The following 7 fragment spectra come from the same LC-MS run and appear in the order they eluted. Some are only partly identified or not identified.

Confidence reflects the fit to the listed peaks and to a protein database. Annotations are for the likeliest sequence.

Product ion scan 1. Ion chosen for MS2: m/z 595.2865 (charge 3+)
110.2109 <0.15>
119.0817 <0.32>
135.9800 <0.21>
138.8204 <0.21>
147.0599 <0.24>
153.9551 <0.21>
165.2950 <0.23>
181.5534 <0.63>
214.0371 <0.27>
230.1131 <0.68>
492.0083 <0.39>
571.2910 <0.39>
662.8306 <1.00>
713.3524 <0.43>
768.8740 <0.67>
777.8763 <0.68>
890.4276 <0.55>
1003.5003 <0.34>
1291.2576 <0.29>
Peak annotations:
b2 230.1131
y12++ 662.8306
y13++ 713.3524
y14-H2O++ 768.8740
y14++ 777.8763
y8 890.4276
y9 1003.5003
Leading candidate: TQETPSHLEELEGSAR
Probability: 0.90
Mass error: -0.4 ppm; Matched intensity: 55%

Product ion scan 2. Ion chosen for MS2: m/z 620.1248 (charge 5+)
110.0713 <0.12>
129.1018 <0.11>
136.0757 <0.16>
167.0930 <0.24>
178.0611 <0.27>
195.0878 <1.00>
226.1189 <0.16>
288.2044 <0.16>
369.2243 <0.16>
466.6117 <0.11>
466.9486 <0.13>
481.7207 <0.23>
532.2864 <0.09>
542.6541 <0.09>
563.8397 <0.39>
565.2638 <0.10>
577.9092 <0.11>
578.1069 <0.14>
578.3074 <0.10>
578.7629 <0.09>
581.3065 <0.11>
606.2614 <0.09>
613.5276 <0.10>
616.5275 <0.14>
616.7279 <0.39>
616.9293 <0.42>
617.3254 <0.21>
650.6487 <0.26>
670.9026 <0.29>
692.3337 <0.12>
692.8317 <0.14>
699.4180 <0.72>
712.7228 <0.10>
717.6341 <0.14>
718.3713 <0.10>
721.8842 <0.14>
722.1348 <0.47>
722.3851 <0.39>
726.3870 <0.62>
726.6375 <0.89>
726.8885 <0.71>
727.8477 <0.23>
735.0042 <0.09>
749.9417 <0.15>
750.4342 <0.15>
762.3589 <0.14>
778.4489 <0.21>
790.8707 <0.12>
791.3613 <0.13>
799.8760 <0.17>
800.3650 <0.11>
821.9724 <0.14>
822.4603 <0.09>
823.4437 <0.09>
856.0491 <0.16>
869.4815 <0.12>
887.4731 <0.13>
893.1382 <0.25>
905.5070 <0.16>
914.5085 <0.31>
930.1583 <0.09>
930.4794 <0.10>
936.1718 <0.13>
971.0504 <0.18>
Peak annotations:
Imm-H 110.0713
a2 167.0930
b2 195.0878
internal-PQ 226.1189
y2 288.2044
y12+++ 466.6117
y12+++ M+1 466.9486
b9++ 481.7207
y9++ 563.8397
b11++ 578.7629
y28^5 581.3065
b6 606.2614
precursor-H2O^5 616.5275
precursor-NH3^5 616.7279
precursor-NH3^5 M+1 616.9293
y11++ 670.9026
b14++ 692.3337
b14++ M+1 692.8317
y12++ 699.4180
b15++ 727.8477
y13++ 749.9417
b16-H2O++ 762.3589
y14++ 778.4489
b17-H2O++ 790.8707
b17-NH3++ 791.3613
b17++ 799.8760
y15++ 821.9724
y26+++ 893.1382
y18-H2O++ 905.5070
y18++ 914.5085
y19++ 971.0504
Leading candidate: GHPQADENLGHLGGASGTGTLLRPKSQELR
Probability: 0.90
Mass error: +0.5 ppm; Matched intensity: 52%

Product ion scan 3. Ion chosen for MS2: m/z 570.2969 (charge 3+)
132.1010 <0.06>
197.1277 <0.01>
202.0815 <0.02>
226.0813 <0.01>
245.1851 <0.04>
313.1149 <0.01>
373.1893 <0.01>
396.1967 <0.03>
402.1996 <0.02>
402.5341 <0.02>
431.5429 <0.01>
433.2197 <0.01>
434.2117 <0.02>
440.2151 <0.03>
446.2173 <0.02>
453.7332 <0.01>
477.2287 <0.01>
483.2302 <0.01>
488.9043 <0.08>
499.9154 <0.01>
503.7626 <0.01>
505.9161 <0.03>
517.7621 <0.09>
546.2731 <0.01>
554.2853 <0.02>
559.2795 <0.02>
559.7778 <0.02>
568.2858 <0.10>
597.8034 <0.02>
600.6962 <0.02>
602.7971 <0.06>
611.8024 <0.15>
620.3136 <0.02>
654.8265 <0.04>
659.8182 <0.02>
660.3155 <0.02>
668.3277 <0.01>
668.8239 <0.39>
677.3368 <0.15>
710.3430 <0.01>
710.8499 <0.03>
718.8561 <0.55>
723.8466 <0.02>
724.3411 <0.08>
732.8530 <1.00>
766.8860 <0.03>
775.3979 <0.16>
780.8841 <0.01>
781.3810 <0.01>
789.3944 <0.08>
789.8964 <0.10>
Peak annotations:
y1 132.1010
internal-SN 202.0815
y2 245.1851
b3 433.2197
b7++ 453.7332
b8++ 517.7621
b9-H2O++ 559.2795
b9-NH3++ 559.7778
b9++ 568.2858
b10-H2O++ 602.7971
b10++ 611.8024
b11-H2O++ 659.8182
b11-NH3++ 660.3155
b11++ 668.8239
b12-H2O++ 723.8466
b12-NH3++ 724.3411
b12++ 732.8530
b13-NH3++ 780.8841
b13-NH3++ M+1 781.3810
b13++ 789.3944
b13++ M+1 789.8964
Leading candidate: RFERYPGQTSNQII
Probability: 0.99
Mass error: -0.2 ppm; Matched intensity: 62%

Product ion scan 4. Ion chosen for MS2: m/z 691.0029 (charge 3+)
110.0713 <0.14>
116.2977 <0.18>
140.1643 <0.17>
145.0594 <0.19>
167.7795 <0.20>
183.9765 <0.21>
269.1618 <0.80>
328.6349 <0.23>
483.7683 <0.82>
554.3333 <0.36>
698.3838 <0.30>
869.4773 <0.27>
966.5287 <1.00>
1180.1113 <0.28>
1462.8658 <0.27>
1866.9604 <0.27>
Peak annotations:
Imm-H 110.0713
b2 145.0594
y2 269.1618
y9++ 483.7683
y5 554.3333
y8 869.4773
y9 966.5287
Leading candidate: GSSSQGPSQTSTPTDVTAIHL
Probability: 0.90
Mass error: +0.2 ppm; Matched intensity: 63%

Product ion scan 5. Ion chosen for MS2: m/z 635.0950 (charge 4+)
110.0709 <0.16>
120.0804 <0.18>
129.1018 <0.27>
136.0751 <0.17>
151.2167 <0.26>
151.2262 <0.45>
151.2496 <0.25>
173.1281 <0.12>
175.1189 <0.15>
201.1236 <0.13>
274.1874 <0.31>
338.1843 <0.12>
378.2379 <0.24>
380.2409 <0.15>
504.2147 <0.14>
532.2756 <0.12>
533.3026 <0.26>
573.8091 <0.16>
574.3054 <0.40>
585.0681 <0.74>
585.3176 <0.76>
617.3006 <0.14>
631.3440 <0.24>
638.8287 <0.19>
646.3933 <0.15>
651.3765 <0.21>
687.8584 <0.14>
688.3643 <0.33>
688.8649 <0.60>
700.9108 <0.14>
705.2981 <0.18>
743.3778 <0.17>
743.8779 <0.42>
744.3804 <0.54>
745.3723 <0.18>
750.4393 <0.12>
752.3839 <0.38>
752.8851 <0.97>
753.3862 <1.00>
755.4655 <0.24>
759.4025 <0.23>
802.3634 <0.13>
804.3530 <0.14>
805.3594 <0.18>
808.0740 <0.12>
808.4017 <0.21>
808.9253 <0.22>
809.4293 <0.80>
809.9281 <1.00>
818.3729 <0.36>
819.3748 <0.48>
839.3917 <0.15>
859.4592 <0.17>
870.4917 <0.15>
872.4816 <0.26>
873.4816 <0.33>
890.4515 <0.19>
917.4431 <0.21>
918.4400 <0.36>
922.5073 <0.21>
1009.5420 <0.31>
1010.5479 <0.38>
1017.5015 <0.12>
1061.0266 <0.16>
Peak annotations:
Imm-H 110.0709
a2 173.1281
y1 175.1189
b2 201.1236
b3 338.1843
y6++ 380.2409
y4 533.3026
y22++++ 585.0681
y22++++ M+1 585.3176
y5 646.3933
y11++ 651.3765
y12++ 700.9108
y13++ 750.4393
y17++ 922.5073
Leading candidate: TVHAGEVGSAEVVKEAVDILKTER
Probability: 0.90
Mass error: +0.5 ppm; Matched intensity: 18%
Probably mixed in: LPGFSDSNVIEVEHHLQVEEVR (4+, m/z 634.07): y2 274.1874, y4 532.2756, y5 631.3440, y6 759.4025, b8 818.3729, y7 872.4816, b9 917.4431, y8 1009.5420

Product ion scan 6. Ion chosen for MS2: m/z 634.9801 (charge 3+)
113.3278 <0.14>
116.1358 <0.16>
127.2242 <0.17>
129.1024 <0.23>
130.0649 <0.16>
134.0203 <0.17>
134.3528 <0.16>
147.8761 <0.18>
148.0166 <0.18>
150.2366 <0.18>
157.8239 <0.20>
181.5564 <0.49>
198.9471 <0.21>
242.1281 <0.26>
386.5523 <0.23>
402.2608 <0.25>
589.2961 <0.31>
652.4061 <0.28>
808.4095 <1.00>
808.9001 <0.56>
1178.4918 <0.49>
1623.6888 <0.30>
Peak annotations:
y5 589.2961
internal-PVIKDV 652.4061
y14++ 808.4095
y10 1178.4918
Leading candidate: WTPVIKDVMEDAVEDR
Probability: 0.60
Other candidates: another sequence or form (confidence 0.40)

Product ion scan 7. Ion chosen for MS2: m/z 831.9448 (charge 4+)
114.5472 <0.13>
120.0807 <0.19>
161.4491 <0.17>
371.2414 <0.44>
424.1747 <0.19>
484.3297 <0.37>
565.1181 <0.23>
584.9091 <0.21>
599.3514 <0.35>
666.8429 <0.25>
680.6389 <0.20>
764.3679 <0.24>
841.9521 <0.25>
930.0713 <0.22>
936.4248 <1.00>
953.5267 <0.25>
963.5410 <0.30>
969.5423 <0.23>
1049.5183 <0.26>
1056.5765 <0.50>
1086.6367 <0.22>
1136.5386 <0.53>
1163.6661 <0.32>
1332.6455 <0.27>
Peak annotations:
Imm-F 120.0807
y3 371.2414
y4 484.3297
y5 599.3514
b15++ 841.9521
b17-H2O++ 953.5267
y17-H2O++ 963.5410
y8 969.5423
y9 1056.5765
Leading candidate: QLNEAHKSLNFVSTLLQITMSEQLDLPVR
Probability: 0.60
Other candidates: another sequence or form (confidence 0.40)

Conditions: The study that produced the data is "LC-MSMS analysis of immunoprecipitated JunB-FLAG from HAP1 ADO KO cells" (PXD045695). The sample was taken from Homo sapiens. The study asks whether N-terminal cysteine proteins are acetylated by NatA or oxidised by the oxygen-sensing enzyme ADO. Here, FLAG-tagged JunB was immunoprecipitated from ADO knockout HAP1 cells treated with control siRNA or siRNA against NAA10 or NAA20, with two biological replicates each. The JunB N-terminal acetylation status was then determined by LC-MS/MS. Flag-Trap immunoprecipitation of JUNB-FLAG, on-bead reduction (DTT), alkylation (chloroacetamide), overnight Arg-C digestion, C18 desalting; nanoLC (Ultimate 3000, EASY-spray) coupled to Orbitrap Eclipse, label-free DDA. Recorded for this sample: strain: HAP1; material: cells; genotype: ADO knockout, transfected with JUNB-FLAG plasmid; health: chronic myelogenous leukemia derived cell line; treatment: non-targeting control siRNA; dose: 25 nM siRNA; medium: IMDM; extract: JUNB-FLAG immunoprecipitation (Flag-Trap), Arg-C digest. Instrument: Orbitrap Eclipse, HCD.